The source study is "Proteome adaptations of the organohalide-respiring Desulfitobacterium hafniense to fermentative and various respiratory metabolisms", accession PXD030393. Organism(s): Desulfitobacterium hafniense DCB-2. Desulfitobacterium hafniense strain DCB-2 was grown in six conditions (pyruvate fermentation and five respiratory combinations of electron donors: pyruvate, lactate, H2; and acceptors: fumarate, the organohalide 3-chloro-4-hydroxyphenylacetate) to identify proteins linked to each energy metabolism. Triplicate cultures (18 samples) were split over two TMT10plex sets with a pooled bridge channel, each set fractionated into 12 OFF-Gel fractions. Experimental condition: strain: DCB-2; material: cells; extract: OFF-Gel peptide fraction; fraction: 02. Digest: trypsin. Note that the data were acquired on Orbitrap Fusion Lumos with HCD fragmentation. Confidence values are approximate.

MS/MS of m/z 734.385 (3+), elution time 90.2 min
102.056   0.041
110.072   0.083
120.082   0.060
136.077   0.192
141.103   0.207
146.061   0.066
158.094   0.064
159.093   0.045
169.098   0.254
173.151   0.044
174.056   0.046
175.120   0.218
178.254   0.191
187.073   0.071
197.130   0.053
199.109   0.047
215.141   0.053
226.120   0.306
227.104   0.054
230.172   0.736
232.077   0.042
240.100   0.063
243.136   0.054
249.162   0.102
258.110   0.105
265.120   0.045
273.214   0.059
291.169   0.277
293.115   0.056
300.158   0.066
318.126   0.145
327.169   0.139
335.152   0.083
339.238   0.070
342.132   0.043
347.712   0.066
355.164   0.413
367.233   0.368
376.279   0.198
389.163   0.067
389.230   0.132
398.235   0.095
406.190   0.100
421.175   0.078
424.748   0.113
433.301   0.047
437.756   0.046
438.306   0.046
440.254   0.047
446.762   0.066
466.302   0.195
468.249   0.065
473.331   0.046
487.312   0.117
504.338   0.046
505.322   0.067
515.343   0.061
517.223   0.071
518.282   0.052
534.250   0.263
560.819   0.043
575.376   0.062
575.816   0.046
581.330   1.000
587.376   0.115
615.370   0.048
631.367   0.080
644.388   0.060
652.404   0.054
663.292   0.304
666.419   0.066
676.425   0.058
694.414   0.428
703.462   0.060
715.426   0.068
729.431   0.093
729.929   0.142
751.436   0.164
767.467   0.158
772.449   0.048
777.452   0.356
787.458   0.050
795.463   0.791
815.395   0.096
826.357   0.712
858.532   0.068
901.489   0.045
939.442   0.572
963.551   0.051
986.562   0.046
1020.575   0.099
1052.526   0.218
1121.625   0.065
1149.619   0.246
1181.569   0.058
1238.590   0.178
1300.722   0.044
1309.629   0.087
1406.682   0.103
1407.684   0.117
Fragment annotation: y1 = 175.120, y2 = 335.152, y3 = 406.190, y4 = 534.250, y5 = 663.292, y6 = 826.357, y7 = 939.442, y8 = 1052.526, y9 = 1181.569, y10 = 1238.590, y11 = 1309.629, y12 = 1406.682, b1 = 367.233, b2 = 466.302, b3 = 581.330, b3²⁺ = 291.169, b4 = 694.414, b4²⁺ = 347.712, b5 = 795.463, b5²⁺ = 398.235, b6²⁺ = 446.762, b7 = 963.551, b8 = 1020.575, b9 = 1149.619, y1-NH3 = 158.094, y2-NH3 = 318.126, y3-NH3 = 389.163, y4-NH3 = 517.223, b5-H2O = 777.452, b5-H2O²⁺ = 389.230, b6-H2O²⁺ = 437.756, a1 = 339.238, a2 = 438.306, a4 = 666.419, a5 = 767.467, a9 = 1121.625, PA-CO internal = 141.103, PA internal = 169.098, GE internal = 187.073, LT-H2O internal = 197.130, TP internal = 199.109, LT internal = 215.141, PAG internal = 226.120, AC[+57.0215] internal = 232.077, EQ-H2O internal = 240.100, EI internal = 243.136, EQ internal = 258.110, YE-CO internal = 265.120, YE internal = 293.115, GEI internal = 300.158, TPAG internal = 327.169, PAGE internal = 355.164, YEQ internal = 421.175, PAGEI internal = 468.249, imm. E = 102.056, imm. H = 110.072, imm. Y = 136.077, cleaved tag = 230.172, y12+i = 1407.684
Leading candidate: [+229.1629]-HVDLTPAGEILYEQAC[+57.0215]R (secure)
Modified residues: a TMT 6/10/11-plex tag on the N-terminus and carbamidomethylation on C16 | Calculated monoisotopic mass: 2200.1149 Da | Explained intensity: 79% | Backbone bonds with an ion: 16 of 16 | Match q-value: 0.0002 | Protein's organism: Desulfitobacterium hafniense | Residues the ladder does not order: none